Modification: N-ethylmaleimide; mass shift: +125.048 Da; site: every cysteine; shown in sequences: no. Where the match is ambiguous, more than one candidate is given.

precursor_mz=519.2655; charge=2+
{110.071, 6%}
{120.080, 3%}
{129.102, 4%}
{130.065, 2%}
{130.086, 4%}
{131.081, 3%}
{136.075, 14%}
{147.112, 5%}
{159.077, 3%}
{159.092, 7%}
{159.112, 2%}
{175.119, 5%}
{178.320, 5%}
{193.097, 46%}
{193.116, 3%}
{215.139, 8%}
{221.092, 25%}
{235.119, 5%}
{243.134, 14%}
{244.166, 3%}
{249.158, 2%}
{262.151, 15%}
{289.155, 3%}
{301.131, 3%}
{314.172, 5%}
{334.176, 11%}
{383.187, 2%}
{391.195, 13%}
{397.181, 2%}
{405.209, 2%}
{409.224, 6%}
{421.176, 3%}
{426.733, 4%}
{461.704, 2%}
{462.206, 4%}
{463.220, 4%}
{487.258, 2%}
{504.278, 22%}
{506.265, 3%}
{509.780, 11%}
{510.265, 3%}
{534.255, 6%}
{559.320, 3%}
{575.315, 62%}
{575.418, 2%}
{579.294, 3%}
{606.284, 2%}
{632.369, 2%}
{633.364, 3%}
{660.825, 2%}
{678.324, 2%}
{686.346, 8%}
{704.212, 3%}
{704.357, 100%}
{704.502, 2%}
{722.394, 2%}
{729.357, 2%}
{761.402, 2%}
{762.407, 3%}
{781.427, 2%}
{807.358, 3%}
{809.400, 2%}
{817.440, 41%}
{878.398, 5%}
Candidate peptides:
  GYIEAIESR 99%
Mods: none | Chemical formula: C45H72N12O16 | Theoretical neutral mass: 1036.5189 Da | Order not fixed by the main ion series: G1-Y2
Marked peaks: 136.075 (immonium Y) | 175.119 (y1) | 193.097 (a2) | 215.139 (int. IE-CO) | 221.092 (b2) | 243.134 (int. IE) | 262.151 (y2) | 314.172 (int. IEA) | 334.176 (b3) | 391.195 (y3) | 409.224 (y7++) | 463.220 (b4) | 504.278 (y4) | 510.265 (precursor-H2O++) | 534.255 (b5) | 575.315 (y5) | 686.346 (y6-H2O) | 704.357 (y6) | 817.440 (y7)

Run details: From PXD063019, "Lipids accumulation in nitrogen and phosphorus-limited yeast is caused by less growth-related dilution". Species in the dataset: Yarrowia lipolytica and Rhodotorula toruloides. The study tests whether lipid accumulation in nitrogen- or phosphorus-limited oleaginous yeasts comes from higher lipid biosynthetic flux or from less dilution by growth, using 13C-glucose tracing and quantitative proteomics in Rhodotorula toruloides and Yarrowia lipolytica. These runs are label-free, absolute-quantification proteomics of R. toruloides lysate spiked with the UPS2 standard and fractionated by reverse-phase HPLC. Sample details: strain: IFO0880; material: cells; method: label-free data-dependent acquisition, Orbitrap Fusion Lumos. The protease used was trypsin. The peptide ions were fragmented by HCD.